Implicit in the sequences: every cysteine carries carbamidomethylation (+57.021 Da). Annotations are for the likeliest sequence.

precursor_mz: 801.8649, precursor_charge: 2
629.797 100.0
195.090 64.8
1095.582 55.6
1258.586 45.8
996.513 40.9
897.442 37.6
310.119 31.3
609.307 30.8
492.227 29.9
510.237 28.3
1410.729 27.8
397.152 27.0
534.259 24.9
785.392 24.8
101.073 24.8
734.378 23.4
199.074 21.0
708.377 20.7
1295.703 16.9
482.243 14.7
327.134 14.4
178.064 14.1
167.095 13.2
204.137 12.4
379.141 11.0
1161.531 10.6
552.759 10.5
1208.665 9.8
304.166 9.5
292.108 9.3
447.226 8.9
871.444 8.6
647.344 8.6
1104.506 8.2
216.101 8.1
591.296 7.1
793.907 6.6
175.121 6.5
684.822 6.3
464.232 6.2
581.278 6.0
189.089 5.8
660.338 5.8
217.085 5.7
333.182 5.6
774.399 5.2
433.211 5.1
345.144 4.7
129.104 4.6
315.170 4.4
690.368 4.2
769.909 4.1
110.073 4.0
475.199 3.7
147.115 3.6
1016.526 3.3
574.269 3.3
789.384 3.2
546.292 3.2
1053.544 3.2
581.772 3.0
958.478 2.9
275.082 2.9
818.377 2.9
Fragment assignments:
y1 175.121
y2 304.166
y3 433.211
y4 546.292
y5 660.338
y6 789.384
y8 1104.506
y8²⁺ 552.759
y9 1161.531
y10 1258.586
y10²⁺ 629.797
b2 217.085
b3 345.144
y11-H2O²⁺ 684.822
b2-H2O 199.074
b3-H2O 327.134
a2 189.089
Q immonium 101.073
Peptide matches:
1) DTQPGPW(diox)ENIEER - probable, 85%
Calculated monoisotopic mass: 1601.6958 Da
Explained intensity: 30%
Bonds covered: 10 of 12
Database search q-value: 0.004
From protein: 30S ribosomal protein S1 (rpsA, A0AAW9K3U8)
Precursor neutral mass: 1601.715 Da

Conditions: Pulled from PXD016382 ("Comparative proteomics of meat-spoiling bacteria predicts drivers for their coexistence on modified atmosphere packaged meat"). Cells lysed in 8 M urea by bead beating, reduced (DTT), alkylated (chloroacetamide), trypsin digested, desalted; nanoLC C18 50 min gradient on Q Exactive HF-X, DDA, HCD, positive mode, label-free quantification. Experimental condition: material: bacterial cells; medium: meat simulation medium; time: exponential growth phase. The peptides result from digestion with trypsin. Measured on Q Exactive HF-X (HCD).